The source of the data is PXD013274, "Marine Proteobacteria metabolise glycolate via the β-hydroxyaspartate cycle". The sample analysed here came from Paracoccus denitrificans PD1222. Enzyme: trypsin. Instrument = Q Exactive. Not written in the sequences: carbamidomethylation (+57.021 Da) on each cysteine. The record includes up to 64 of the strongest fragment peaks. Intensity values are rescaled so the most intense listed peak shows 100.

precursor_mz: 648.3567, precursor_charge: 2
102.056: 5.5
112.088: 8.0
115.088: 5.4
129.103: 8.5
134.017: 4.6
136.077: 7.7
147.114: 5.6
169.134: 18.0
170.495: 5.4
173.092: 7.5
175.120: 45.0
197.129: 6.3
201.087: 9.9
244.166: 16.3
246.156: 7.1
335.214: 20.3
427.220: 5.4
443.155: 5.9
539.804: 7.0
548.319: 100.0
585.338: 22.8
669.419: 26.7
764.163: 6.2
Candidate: AEPVTEPGAIRR
Confidence: 90%
Mods: none | Elemental formula: C55H94N18O18 | Precursor mass error: -0.4 ppm | From protein: Malonyl CoA-acyl carrier protein transacylase (Pden_1770, A1B2X3) | Residues: 234-245
Peaks accounted for: E immonium (102.056) | R-NH3 immonium (112.088) | int PV-CO (169.134) | a2 (173.092) | y1 (175.120) | int PV (197.129) | b2 (201.087) | y6++ (335.214) | int EPVT (427.220) | y10-NH3++ (539.804) | y10++ (548.319) | y6 (669.419)